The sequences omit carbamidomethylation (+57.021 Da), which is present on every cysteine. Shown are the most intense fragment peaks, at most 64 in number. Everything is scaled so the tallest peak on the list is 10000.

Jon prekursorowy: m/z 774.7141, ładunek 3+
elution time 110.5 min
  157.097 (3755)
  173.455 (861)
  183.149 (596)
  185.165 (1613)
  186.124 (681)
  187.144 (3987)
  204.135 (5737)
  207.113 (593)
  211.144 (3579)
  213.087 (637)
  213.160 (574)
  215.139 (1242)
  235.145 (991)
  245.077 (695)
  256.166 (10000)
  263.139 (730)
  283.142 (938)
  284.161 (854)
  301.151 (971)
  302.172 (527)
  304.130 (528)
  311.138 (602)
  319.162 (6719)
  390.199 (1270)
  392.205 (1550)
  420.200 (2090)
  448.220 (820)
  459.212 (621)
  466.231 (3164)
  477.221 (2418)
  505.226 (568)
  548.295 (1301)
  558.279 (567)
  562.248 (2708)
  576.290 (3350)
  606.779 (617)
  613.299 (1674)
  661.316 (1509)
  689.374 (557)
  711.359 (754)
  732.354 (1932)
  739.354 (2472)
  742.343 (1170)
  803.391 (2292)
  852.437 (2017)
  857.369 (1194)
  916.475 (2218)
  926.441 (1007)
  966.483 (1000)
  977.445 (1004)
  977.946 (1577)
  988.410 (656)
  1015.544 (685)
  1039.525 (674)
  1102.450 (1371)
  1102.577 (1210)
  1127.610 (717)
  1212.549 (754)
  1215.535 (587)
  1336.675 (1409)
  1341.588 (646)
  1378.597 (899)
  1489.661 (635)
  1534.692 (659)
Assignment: GVVLPAGGHGVYINMDEFFDGK [high]
Mods: none
Formula: C106H156N26O31S
Calculated monoisotopic mass: 2321.1151 Da
Precursor mass error: +2.3 ppm
Matched intensity: 47%
Backbone bonds with an ion: 14 of 21
Source protein: Beta-eliminating lyase (tnaA, D5RF17)
Residues: 417-438
Organism: Fusobacterium nucleatum
Order not shown by the fragments: G1-V2, P5-H9, G10-V11, G21-K22
Marked peaks: 204.135 [y2] | 319.162 [y3] | 466.231 [y4] | 613.299 [y5] | 742.343 [y6] | 857.369 [y7] | 988.410 [y8] | 1102.450 [y9] | 1215.535 [y10] | 1378.597 [y11] | 1534.692 [y13] | 977.445 [y18++] | 157.097 [b2] | 256.166 [b3] | 186.124 [y2-H2O] | 301.151 [y3-H2O] | 448.220 [y4-H2O] | 283.142 [internal-PAGG] | 420.200 [internal-PAGGH] | 477.221 [internal-PAGGHG] | 977.946 [y18++ 13C]

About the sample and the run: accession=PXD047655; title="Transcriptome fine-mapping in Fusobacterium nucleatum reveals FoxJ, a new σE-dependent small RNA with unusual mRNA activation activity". The material is from Fusobacterium nucleatum subsp. nucleatum ATCC 23726. Recorded for this sample: strain: ATCC 23726; material: cells; genome: NZ_CP028109.1. Digestion was done with trypsin. Spectra were recorded on Orbitrap Fusion using HCD fragmentation.